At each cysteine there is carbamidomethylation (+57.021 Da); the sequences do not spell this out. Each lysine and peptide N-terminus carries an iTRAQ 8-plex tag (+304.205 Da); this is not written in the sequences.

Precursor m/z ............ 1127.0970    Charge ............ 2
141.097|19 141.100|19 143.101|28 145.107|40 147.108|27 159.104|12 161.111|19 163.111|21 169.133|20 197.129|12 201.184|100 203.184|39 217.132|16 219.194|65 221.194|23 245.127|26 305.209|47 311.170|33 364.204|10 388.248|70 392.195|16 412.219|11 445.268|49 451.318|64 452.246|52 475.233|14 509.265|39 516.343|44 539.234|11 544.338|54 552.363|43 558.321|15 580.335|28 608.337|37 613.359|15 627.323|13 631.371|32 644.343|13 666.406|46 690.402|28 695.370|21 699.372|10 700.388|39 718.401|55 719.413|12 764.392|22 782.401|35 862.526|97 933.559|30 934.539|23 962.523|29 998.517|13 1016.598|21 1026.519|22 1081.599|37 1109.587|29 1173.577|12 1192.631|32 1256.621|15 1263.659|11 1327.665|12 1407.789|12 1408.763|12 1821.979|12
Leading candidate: M(ox)GVSSPFFM(ox)APVNTK 99%
Chemical formula: C87[13C]14H161N23[15N]2O28S2 | Error: -0.0 ppm | Intensity explained: 52% | Bond coverage: 12 of 14 | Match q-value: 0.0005 | Protein match: Saccharopine dehydrogenase NADP binding domain-containing protein (PHATRDRAFT_41409, B7GE54) | Residues: 1298-1312 | Species: Phaeodactylum tricornutum | Observed mass: 2252.179 Da | Residues whose order the peaks leave open: P6-F7, P11-V12
Peak identities:
m/z 451.318: y1
m/z 552.363: y2
m/z 666.406: y3
m/z 862.526: y5
m/z 933.559: y6
m/z 452.246: b1
m/z 509.265: b2
m/z 608.337: b3
m/z 695.370: b4
m/z 782.401: b5
m/z 1026.519: b7
m/z 1173.577: b8
m/z 1016.598: y7-64
m/z 1407.789: y10-64
m/z 445.268: b2-64
m/z 544.338: b3-64
m/z 631.371: b4-64
m/z 718.401: b5-64
m/z 764.392: b5-18
m/z 962.523: b7-64
m/z 1109.587: b8-64
m/z 1256.621: b9-64
m/z 1327.665: b10-64
m/z 580.335: a3
m/z 998.517: a7
m/z 311.170: internal-PVN
m/z 392.195: internal-PFF
m/z 412.219: internal-PVNT
m/z 539.234: internal-PFFM(ox)
m/z 305.209: tag ion

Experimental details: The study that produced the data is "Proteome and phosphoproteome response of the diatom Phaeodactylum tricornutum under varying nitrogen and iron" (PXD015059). The material is from Phaeodactylum tricornutum. The sample: material: cells. Proteins were digested with trypsin. Instrument: LTQ Orbitrap Velos.